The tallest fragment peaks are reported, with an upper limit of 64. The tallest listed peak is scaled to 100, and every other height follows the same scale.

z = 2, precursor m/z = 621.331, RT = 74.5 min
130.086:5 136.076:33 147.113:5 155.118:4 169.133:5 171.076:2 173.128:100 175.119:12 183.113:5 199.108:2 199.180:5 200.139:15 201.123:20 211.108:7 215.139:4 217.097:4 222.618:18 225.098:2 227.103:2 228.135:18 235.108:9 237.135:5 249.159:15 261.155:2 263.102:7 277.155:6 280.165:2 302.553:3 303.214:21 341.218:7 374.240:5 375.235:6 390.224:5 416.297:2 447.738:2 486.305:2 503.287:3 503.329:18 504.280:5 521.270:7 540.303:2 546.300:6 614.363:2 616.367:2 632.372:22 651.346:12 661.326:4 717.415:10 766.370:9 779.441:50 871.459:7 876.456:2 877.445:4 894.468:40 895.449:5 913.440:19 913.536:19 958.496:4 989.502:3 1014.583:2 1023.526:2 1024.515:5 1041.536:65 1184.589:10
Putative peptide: SIFDFESIRK 99%
Elemental formula: C57H88N14O17
Monoisotopic mass: 1240.6452 Da
Bonds covered: 8 of 9
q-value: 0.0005
Source protein: phosphoglucomutase (alpha-D-glucose-1,6-bisphosphate-dependent) (KK1_016050, A0A151T3C9)
Measured neutral mass: 1240.647 Da
Stretches of unproven order: S1-I2
Explained peaks:
130.086 5 y1-NH3
136.076 33 ?
147.113 5 y1
155.118 4 ?
169.133 5 ?
171.076 2 ?
173.128 100 a2
175.119 12 ?
183.113 5 b2-H2O
199.108 2 ?
199.180 5 ?
200.139 15 ?
201.123 20 b2
211.108 7 ?
215.139 4 ?
217.097 4 ?
222.618 18 ?
225.098 2 ?
227.103 2 ?
228.135 18 ?
235.108 9 int. FD-CO
237.135 5 ?
249.159 15 ?
261.155 2 ?
263.102 7 int. FD
277.155 6 ?
280.165 2 ?
302.553 3 ?
303.214 21 y2
341.218 7 ?
374.240 5 ?
375.235 6 ?
390.224 5 y6++
416.297 2 y3
447.738 2 y7++
486.305 2 y4-NH3
503.287 3 ?
503.329 18 y4
504.280 5 ?
521.270 7 y8++
540.303 2 ?
546.300 6 ?
614.363 2 y5-H2O
616.367 2 ?
632.372 22 y5
651.346 12 ?
661.326 4 ?
717.415 10 ?
766.370 9 ?
779.441 50 y6
871.459 7 ?
876.456 2 y7-H2O
877.445 4 y7-NH3
894.468 40 y7
895.449 5 ?
913.440 19 ?
913.536 19 ?
958.496 4 ?
989.502 3 ?
1014.583 2 ?
1023.526 2 y8-H2O
1024.515 5 y8-NH3
1041.536 65 y8
1184.589 10 ?

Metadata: Source organism: Cajanus cajan. Recorded for this sample: material: leaf. The sample was digested using trypsin. Instrument: Q Exactive HF.